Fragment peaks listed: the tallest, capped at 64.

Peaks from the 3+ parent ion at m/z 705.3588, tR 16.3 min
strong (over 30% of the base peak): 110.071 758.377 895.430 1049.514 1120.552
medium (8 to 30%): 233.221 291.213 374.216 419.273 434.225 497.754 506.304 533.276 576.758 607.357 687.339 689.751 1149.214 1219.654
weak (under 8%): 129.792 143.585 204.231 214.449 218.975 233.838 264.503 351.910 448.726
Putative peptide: (itraq4)-SAAPSEAHVAPSEETSQK(itraq4) [0.99]
Calculated mass: 2113.0531 Da | Error: +0.7 ppm | Residues the ladder does not order: S1-A3, P4-E6, P11-E14
Peaks accounted for:
y1 +K(itraq4)	291.213
y2 +Q	419.273
y3 +S	506.304
y4 +T	607.357
y8	1049.514
y9 +A	1120.552
b3 +(itraq4)-SAA	374.216
b6 +PSE	687.339
b7 +A	758.377
b8 +H	895.430
b9^2 +V	497.754
b10^2 +A	533.276
H immonium	110.071

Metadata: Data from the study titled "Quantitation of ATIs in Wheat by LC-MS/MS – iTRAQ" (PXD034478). Organisms in this study: Triticum aestivum and Triticum turgidum subsp. durum. Amylase/trypsin inhibitors (ATIs) were silenced in common wheat (Bobwhite, by RNAi) and durum wheat (Svevo, by CRISPR-Cas9 editing), and controls and silenced lines were compared by several LC-MS/MS quantitation approaches. In this iTRAQ dataset each durum or common wheat repetition combined the control cultivar (two channels) and one silenced line (two channels) in a 4-plex, fractionated into 12 high-pH fractions. Sample conditions: material: wholemeal flour (grain); extract: total extractable protein (50% 1-propanol, Tris-HCl, DTT), tryptic peptides; itraq mix: control cultivar (114, 116) and ATI-silenced line (115, 117). The protein sample was treated with trypsin for digestion. Which instrument? Q Exactive HF.